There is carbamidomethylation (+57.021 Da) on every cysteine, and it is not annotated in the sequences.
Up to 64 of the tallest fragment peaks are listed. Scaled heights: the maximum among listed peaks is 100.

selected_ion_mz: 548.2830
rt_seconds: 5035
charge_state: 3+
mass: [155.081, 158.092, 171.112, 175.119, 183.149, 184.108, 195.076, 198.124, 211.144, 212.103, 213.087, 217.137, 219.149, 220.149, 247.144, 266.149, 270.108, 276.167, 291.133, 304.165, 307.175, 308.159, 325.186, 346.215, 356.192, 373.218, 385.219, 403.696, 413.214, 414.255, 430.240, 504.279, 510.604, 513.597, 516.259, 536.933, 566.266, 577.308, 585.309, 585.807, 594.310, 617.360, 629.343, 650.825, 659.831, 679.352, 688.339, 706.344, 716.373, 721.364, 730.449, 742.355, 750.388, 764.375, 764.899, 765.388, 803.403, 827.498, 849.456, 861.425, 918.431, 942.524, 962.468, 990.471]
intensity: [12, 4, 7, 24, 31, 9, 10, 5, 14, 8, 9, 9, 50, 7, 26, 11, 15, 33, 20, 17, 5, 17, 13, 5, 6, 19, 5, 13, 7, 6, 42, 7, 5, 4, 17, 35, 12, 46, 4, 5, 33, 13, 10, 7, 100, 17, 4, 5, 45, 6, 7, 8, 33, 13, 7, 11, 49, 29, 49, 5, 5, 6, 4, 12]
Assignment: NPIMLRDPEFGPTR
Match confidence: secure, 99%
Modified residues: none | Molecular formula: C72H115N21O21S | Monoisotopic mass: 1641.8297 Da | Precursor mass error: -1.5 ppm | Backbone bonds with an ion: 12 of 13 | Species: Ruegeria pomeroyi | Neutral mass: 1641.827 Da
Peak assignments: 155.081: int. GP, 158.092: y1-NH3, 175.119: y1, 183.149: int. PI-CO, 184.108: a2, 195.076: b2-NH3, 211.144: int. PI, 212.103: b2, 213.087: int. DP, 276.167: y2, 307.175: b3-H2O, 308.159: b3-NH3, 325.186: b3, 356.192: y3-NH3, 373.218: y3, 385.219: int. LRD, 413.214: y4-NH3, 430.240: y4, 516.259: int. MLRD, 577.308: y5, 585.309: y10-H2O++, 585.807: y10-H2O++ 13C, 594.310: y10++, 650.825: y11-H2O++, 659.831: y11++, 688.339: y6-H2O, 706.344: y6, 716.373: y12++, 764.899: y13++, 803.403: y7, 918.431: y8
Looks chimeric with: FVVALNNYR/2 at m/z 548.30, with 247.144: b2, 346.215: b3, 566.266: y4, 679.352: y5, 750.388: y6, 849.456: y7

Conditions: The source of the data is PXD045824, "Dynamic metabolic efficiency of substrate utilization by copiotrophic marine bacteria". The study's record names Alteromonas macleodii and Ruegeria pomeroyi DSS-3. Sample conditions: strain: DSS-3; material: cells; medium: acetate. The protein sample was treated with trypsin for digestion. Instrument of acquisition: Orbitrap Fusion.